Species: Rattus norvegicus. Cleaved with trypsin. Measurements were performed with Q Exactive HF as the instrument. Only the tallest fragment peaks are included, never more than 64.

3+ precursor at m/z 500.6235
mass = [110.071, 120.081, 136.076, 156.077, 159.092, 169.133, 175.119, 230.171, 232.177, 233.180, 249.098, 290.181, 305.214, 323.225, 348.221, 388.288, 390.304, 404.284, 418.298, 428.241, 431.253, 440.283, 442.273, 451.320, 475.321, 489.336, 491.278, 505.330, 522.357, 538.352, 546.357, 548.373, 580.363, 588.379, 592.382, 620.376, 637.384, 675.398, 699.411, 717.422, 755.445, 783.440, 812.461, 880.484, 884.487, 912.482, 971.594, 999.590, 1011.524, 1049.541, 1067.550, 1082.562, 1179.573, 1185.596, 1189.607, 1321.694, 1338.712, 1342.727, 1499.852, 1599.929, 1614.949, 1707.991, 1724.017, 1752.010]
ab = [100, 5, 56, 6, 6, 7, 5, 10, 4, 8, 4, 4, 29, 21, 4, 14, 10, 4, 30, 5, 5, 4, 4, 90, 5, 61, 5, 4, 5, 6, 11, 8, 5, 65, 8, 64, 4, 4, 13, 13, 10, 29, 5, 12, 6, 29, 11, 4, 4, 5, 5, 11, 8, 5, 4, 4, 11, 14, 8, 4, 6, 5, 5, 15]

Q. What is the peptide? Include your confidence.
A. (+304.21)-IAMYEHK(+304.21)
Confidence: near certain

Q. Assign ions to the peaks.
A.
451.320	y(1) +K(+304.21)
588.379	y(2) +H
717.422	y(3) +E
880.484	y(4) +Y
1011.524	y(5) +M
1082.562	y(6) +A
418.298	b(1) +(+304.21)-I
489.336	b(2) +A
620.376	b(3) +M
783.440	b(4) +Y
912.482	b(5) +E
1049.541	b(6) +H
699.411	y(3)-H2O
390.304	a(1)
592.382	a(3)
755.445	a(4)
884.487	a(5)
1499.852	parent
110.071	immonium H
136.076	immonium Y
305.214	cleaved tag